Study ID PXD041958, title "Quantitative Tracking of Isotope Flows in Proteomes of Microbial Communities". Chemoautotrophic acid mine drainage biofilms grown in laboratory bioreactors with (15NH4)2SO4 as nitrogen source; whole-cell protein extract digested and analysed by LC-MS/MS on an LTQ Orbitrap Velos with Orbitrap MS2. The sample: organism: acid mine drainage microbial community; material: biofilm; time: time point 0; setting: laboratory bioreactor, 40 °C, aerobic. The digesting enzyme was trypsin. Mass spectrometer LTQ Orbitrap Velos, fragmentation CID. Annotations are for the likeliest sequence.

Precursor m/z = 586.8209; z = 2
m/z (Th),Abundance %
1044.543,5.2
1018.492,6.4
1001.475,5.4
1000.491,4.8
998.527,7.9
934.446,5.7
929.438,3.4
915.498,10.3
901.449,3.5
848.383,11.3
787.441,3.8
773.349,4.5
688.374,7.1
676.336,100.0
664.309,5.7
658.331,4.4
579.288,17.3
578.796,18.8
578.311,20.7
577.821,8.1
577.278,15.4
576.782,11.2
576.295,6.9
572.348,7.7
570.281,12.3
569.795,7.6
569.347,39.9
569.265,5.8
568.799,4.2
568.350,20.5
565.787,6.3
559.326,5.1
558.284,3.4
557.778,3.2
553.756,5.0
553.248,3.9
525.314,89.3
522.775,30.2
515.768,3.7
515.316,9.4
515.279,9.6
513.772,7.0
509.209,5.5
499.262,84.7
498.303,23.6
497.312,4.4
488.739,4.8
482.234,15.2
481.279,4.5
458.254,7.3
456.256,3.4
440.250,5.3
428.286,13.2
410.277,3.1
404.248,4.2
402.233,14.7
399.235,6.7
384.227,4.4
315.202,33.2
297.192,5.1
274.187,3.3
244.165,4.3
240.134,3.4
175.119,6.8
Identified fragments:
522.775 y(10)^2
578.311 parent-NH3^2
915.498 y(9)
577.821 parent-H2O^2
998.527 b(10)
458.254 y(9)^2
688.374 y(6)
513.772 y(10)-H2O^2
175.119 y(1)
1044.543 y(10)
559.326 y(5)
787.441 y(7)
240.134 b(2)-H2O
Peptide: KEGAVENAAKR 90%
Mods: none; Theoretical neutral mass: 1171.6309 Da; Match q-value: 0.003; Observed mass: 1171.627 Da; Residues the ladder does not order: G3-A4, N7-K10